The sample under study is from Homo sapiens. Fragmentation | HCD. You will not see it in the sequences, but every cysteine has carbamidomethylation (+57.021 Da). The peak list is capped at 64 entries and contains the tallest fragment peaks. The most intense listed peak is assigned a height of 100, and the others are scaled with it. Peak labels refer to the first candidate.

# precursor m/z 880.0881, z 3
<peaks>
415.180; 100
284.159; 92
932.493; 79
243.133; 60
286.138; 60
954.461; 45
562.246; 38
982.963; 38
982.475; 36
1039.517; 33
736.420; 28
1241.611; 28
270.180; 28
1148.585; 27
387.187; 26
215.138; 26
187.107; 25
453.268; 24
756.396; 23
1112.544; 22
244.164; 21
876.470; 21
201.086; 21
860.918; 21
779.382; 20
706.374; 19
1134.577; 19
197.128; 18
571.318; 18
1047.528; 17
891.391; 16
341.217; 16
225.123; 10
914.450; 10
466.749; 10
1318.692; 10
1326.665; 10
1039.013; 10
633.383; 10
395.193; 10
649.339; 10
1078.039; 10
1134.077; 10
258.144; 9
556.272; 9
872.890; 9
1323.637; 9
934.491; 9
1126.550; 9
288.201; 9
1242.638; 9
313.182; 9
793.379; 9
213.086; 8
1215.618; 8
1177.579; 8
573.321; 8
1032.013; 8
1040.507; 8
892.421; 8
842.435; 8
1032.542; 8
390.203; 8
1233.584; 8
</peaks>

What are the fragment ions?
m/z 633.383: y5
m/z 932.493: y8
m/z 466.749: y8 2+
m/z 1047.528: y9
m/z 1241.611: y11
m/z 779.382: y15 2+
m/z 860.918: y16 2+
m/z 982.475: y18 2+
m/z 1039.013: y19 2+
m/z 1112.544: y20 2+
m/z 1233.584: y22 2+
m/z 286.138: b2
m/z 415.180: b3
m/z 562.246: b4
m/z 1126.550: y10-H2O
m/z 258.144: a2
m/z 387.187: a3
m/z 390.203: internal LEF

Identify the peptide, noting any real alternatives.
* (+43.01)-ELEFLGWYTTGGPPDPSDIHVHK (prob. 99%)

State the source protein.
COP9 signalosome complex subunit 6 (COPS6, Q7L5N1), residues 118 to 140.